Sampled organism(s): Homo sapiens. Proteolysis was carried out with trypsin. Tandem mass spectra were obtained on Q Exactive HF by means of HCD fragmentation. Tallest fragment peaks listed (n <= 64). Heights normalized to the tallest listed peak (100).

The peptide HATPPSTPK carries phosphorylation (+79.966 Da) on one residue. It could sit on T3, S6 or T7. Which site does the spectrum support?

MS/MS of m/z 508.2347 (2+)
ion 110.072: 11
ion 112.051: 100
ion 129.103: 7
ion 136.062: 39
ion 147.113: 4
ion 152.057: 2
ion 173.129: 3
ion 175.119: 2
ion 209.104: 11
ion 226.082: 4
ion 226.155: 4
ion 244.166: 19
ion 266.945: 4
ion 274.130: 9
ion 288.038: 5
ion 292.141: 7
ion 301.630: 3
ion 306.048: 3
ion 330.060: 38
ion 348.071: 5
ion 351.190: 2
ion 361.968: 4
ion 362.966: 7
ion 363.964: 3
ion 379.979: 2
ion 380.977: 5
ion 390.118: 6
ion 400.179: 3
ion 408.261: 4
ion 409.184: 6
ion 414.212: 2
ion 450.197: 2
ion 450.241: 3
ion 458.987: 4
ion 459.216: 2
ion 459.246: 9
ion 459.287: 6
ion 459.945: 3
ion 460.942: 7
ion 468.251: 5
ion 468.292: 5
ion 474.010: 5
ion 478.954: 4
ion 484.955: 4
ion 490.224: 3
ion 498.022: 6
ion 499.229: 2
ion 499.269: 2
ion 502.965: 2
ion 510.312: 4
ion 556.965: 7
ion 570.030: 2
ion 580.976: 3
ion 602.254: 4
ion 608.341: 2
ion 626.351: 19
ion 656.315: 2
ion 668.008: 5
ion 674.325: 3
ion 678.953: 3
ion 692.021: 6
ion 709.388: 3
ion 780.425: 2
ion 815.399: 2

With the modification on T3 there is a fit to b3 at 390.118 and y6 at 626.351; with it on S6 there is not. Supporting ion data: b3 at 390.118 and y6 at 626.351. Fit: T3, not T7. The peptide is HAT[Phospho]PPSTPK, with the modification on T3.

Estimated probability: 99%
What each peak is: 110.072 is H immonium, 129.103 is y1-H2O, 147.113 is y1, 209.104 is b2, 226.155 is y2-H2O, 244.166 is y2, 292.141 is b3-H3PO4, 390.118 is b3, 459.246 is parent-H3PO4++, 499.229 is parent-H2O++, 608.341 is y6-H2O, 626.351 is y6, 674.325 is b7-H3PO4, 709.388 is y7-H3PO4, 780.425 is y8-H3PO4